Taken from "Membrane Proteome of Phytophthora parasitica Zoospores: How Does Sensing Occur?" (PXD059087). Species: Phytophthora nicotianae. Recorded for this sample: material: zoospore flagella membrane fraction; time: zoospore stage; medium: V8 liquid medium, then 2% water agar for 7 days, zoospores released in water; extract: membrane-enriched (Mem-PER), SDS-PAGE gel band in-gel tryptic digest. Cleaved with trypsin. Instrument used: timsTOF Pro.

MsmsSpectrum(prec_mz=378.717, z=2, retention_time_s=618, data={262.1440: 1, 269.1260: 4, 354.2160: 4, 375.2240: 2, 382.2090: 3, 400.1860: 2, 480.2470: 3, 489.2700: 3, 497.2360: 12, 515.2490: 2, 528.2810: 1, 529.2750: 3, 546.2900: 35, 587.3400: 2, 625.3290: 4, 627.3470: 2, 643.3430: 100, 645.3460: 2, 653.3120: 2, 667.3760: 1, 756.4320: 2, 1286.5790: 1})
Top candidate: LPGNLDK
Assignment confidence: 99%
Lower-ranked matches: none found
Elemental formula: C33H57N9O11
Calculated monoisotopic mass: 755.4178 Da
Backbone bonds with an ion: 5 of 6
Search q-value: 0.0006
Order taken from the database: D6-K7
Matched peaks: 643.34 is y6, 546.29 is y5, 497.24 is int PGNLD, 354.22 is a4, 625.33 is y6-H2O, 269.13 is int PGN, 382.21 is b4, 489.27 is y4, 756.43 is precursor, 375.22 is y3, 400.19 is int GNLD, 262.14 is y2, 528.28 is y5-H2O